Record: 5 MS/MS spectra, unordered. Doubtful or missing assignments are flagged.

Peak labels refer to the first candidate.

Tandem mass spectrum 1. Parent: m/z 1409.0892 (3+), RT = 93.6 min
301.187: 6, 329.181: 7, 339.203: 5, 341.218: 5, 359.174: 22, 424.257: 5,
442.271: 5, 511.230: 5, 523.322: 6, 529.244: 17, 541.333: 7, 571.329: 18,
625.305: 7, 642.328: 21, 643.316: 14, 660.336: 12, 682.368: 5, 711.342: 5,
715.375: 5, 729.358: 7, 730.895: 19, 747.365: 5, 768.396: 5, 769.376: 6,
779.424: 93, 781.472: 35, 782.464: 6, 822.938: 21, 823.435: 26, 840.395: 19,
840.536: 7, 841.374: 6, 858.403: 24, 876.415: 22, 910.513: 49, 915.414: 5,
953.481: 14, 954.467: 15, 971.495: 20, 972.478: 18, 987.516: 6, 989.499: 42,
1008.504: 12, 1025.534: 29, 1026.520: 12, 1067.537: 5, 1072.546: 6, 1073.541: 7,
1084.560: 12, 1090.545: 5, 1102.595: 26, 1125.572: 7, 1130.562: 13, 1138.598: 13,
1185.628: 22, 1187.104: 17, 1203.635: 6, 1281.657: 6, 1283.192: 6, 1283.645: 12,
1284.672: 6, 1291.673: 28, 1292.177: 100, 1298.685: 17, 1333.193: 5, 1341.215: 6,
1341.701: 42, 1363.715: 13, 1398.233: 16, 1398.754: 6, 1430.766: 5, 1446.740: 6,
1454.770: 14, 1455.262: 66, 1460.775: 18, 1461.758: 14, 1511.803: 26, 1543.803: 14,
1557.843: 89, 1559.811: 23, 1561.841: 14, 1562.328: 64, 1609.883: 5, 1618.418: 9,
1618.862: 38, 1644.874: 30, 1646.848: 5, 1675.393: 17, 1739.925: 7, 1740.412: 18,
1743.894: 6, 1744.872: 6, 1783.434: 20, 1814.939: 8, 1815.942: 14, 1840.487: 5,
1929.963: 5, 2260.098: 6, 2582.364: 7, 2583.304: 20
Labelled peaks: 301.187 is y3; 571.329 is y6; 781.472 is y8; 910.513 is y9; 1025.534 is y10; 1363.715 is y13; 682.368 is y13²⁺; 1460.775 is y14; 730.895 is y14²⁺; 1557.843 is y15; 779.424 is y15²⁺; 1644.874 is y16; 822.938 is y16²⁺; 1073.541 is y21²⁺; 2260.098 is y22; 1130.562 is y22²⁺; 1187.104 is y23²⁺; 2583.304 is y25; 1292.177 is y25²⁺; 1341.701 is y26²⁺; 1398.233 is y27²⁺; 1455.262 is y28²⁺; 1511.803 is y29²⁺; 1562.328 is y30²⁺; 1618.862 is y31²⁺; 1675.393 is y32²⁺; 1739.925 is y33²⁺; 1783.434 is y34²⁺; 359.174 is b3; 660.336 is b6; 747.365 is b7; 876.415 is b8; 989.499 is b9; 1102.595 is b10; 1203.635 is b11; 1430.766 is b13; 1008.504 is y10-NH3; 1283.192 is y25-H2O²⁺; 1283.645 is y25-NH3²⁺; 1333.193 is y26-NH3²⁺; 1446.740 is y28-NH3²⁺; 1609.883 is y31-H2O²⁺; 529.244 is b5-H2O; 642.328 is b6-H2O; 643.316 is b6-NH3; 729.358 is b7-H2O; 858.403 is b8-H2O; 971.495 is b9-H2O; 972.478 is b9-NH3; 1084.560 is b10-H2O; 1185.628 is b11-H2O; 1298.685 is b12-H2O; 329.181 is int(TLN); 339.203 is int(PQI); 341.218 is int(LNI); 424.257 is int(NIVP); 823.435 is y16²⁺ iso1; 1740.412 is y33²⁺ iso1
Top hit: NLMSTLSELITLNIVPIINTN[Deamidated]DAVSPPPQIDEPIGGRPGK, 75%

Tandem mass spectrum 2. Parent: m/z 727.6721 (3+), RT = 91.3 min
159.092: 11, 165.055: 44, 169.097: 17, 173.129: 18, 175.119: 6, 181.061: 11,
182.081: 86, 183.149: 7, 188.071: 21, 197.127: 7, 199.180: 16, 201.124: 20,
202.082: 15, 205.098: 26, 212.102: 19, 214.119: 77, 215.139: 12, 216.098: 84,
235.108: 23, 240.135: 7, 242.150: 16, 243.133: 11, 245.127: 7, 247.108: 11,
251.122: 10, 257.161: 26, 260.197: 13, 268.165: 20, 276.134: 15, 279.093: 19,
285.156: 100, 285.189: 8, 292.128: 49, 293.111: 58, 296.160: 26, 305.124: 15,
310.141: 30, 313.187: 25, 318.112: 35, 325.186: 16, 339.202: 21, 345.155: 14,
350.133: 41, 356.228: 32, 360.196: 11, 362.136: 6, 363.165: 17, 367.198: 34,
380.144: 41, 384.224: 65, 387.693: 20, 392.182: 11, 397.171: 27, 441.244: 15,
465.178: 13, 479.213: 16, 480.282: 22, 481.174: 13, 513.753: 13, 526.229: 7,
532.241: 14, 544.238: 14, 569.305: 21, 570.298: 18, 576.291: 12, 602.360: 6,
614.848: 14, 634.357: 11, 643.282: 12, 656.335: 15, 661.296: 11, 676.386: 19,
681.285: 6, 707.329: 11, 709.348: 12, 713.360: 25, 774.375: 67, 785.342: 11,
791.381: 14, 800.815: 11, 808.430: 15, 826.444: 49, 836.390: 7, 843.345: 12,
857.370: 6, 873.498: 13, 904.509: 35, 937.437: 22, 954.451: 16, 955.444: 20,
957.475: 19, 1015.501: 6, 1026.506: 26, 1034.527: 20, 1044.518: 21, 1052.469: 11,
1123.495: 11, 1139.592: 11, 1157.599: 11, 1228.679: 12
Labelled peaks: 182.081 is y1; 310.141 is y2; 397.171 is y3; 544.238 is y4; 214.119 is b3; 285.156 is b4; 384.224 is b5; 441.244 is b6; 569.305 is b7; 656.335 is b8; 713.360 is b9; 826.444 is b10; 957.475 is b11; 1044.518 is b12; 1157.599 is b13; 292.128 is y2-H2O; 293.111 is y2-NH3; 380.144 is y3-NH3; 526.229 is y4-H2O; 843.345 is y7-H2O; 808.430 is b10-H2O; 1026.506 is b12-H2O; 1139.592 is b13-H2O; 257.161 is a4; 356.228 is a5; 242.150 is int(AAV); 313.187 is int(AAAV); 318.112 is int(DAM); 345.155 is int(FSQ-H2O); 350.133 is int(YDA); 363.165 is int(FSQ); 392.182 is int(LYD); 465.178 is int(DAMF); 479.213 is int(SLYD); 481.174 is int(YDAM)
Top hit: AAAAVGQSGLMSLYDAMFSQY, 99%
Protein match: Uncharacterized protein (PSYICH_LOCUS665, A0A9P0CKB1)

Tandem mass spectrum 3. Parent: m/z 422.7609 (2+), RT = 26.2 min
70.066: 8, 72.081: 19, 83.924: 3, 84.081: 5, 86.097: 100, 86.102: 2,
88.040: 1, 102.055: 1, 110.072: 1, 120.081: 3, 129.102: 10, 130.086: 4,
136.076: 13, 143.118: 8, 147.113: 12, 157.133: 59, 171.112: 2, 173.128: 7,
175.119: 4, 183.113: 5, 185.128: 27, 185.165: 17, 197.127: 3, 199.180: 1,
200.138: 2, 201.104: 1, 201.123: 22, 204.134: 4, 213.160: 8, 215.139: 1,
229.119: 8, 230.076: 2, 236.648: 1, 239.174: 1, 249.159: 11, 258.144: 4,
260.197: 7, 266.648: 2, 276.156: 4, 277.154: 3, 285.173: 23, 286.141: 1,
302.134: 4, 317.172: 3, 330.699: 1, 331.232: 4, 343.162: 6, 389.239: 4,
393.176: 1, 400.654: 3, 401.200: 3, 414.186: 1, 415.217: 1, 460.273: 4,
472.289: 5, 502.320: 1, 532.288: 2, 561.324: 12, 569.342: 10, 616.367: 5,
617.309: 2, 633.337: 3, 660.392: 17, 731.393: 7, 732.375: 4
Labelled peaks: 147.113 is y1; 260.197 is y2; 331.232 is y3; 460.273 is y4; 561.324 is y5; 660.392 is y6; 330.699 is y6²⁺; 185.128 is b2; 129.102 is y1-H2O; 130.086 is y1-NH3; 157.133 is a2; 173.128 is int(VT-CO); 183.113 is int(VT-H2O); 185.165 is int(LV-CO); 201.123 is int(VT); 213.160 is int(LV); 302.134 is int(TEA); 401.200 is int(VTEA); 415.217 is int(TEAL); 72.081 is immonium V; 84.081 is immonium K-NH3; 86.097 is immonium L/I; 102.055 is immonium E
Top hit: ALVTEALK, 99%
Protein match: Uncharacterized protein (PSYICH_LOCUS665, A0A9P0CKB1)

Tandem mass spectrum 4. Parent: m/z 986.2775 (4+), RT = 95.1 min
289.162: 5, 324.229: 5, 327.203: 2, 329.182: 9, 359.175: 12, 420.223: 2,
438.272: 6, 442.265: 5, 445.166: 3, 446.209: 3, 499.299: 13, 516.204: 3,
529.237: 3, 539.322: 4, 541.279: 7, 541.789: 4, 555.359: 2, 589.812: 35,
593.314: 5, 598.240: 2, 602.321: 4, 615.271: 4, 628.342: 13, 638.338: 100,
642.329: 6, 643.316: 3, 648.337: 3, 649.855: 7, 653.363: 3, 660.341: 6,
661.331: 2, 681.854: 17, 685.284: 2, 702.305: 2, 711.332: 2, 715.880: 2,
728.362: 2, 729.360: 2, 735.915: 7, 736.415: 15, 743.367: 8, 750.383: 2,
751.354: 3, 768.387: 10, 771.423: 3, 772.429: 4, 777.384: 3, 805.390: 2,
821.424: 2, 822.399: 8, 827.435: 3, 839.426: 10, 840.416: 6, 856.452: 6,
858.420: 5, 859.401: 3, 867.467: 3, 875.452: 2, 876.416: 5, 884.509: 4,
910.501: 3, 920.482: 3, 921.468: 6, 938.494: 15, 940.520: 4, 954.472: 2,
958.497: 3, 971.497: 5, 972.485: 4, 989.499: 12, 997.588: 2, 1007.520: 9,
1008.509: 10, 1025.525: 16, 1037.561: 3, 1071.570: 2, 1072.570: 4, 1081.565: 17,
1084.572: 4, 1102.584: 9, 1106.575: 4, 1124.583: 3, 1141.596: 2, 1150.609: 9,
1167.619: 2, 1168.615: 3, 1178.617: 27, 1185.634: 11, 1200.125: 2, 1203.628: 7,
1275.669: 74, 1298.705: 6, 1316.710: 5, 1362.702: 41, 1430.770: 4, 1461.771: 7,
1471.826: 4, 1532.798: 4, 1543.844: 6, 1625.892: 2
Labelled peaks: 289.162 is y3; 499.299 is y5; 628.342 is y6; 743.367 is y7; 856.452 is y8; 1081.565 is y10; 1178.617 is y11; 589.812 is y11²⁺; 1275.669 is y12; 638.338 is y12²⁺; 1362.702 is y13; 681.854 is y13²⁺; 1461.771 is y14; 1532.798 is y15; 1200.125 is y23²⁺; 359.175 is b3; 446.209 is b4; 660.341 is b6; 876.416 is b8; 989.499 is b9; 1102.584 is b10; 1203.628 is b11; 1316.710 is b12; 1543.844 is b14; 839.426 is y8-NH3; 1141.596 is y22-H2O²⁺; 642.329 is b6-H2O; 643.316 is b6-NH3; 729.360 is b7-H2O; 1084.572 is b10-H2O; 1298.705 is b12-H2O; 1625.892 is b15-NH3; 324.229 is int(PII); 327.203 is int(NIV); 329.182 is int(TLN); 420.223 is int(PPPQ); 438.272 is int(PIIN); 442.265 is int(ITLN); 445.166 is int(NTND); 539.322 is int(PIINT); 648.337 is int(PPPQID); 653.363 is int(PIINTN)
Top hit: NLMSTLSELITLNIVPIINTNDAVSPPPQIDEPIGGR, 99%
Protein match: Uncharacterized protein (PSYICH_LOCUS665, A0A9P0CKB1)

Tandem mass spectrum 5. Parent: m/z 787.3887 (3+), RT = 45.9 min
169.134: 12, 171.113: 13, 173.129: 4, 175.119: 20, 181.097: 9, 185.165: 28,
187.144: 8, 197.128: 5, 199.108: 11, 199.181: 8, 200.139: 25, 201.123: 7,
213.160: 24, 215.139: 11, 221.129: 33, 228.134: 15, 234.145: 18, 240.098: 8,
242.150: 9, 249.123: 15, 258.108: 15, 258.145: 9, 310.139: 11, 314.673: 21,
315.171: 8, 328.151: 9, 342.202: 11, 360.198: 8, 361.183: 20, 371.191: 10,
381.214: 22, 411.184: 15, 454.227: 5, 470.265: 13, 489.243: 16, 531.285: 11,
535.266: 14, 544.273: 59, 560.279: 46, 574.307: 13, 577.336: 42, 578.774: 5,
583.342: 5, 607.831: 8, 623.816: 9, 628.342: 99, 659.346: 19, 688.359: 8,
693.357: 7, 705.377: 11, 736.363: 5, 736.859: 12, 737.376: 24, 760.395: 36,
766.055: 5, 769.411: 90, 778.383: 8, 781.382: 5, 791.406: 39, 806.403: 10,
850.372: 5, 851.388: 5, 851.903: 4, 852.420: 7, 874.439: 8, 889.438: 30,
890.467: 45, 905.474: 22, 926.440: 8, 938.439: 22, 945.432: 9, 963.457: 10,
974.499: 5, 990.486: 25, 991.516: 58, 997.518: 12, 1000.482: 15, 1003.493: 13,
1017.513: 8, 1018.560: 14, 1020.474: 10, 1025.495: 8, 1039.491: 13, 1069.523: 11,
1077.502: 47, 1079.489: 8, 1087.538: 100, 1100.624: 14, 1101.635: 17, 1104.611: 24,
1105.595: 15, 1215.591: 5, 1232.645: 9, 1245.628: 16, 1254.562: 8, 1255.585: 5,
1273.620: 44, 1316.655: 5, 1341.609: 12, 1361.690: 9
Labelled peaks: 175.119 is y1; 360.198 is y3; 489.243 is y4; 560.279 is y5; 659.346 is y6; 760.395 is y7; 889.438 is y8; 990.486 is y9; 1087.538 is y10; 544.273 is y10²⁺; 249.123 is b2; 850.372 is b7; 963.457 is b8; 1020.474 is b9; 1077.502 is b10; 1273.620 is b12; 736.363 is b14²⁺; 1069.523 is y10-H2O; 535.266 is y10-H2O²⁺; 578.774 is b11-H2O²⁺; 221.129 is a2; 1245.628 is a12; 781.382 is precursor-H2O³⁺; 228.134 is int(LGG); 258.145 is int(SLG); 310.139 is int(PTE-H2O); 328.151 is int(PTE)
Top hit: TFFTEHSLGGPVPTETVAENAR, 99%
Protein match: Uncharacterized protein (PSYICH_LOCUS665, A0A9P0CKB1)

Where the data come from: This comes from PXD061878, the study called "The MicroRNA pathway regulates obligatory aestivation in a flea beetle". Origin (species): Psylliodes chrysocephalus. The proteins were cleaved with trypsin. The instrument in this experiment was Q Exactive; ions were fragmented by HCD.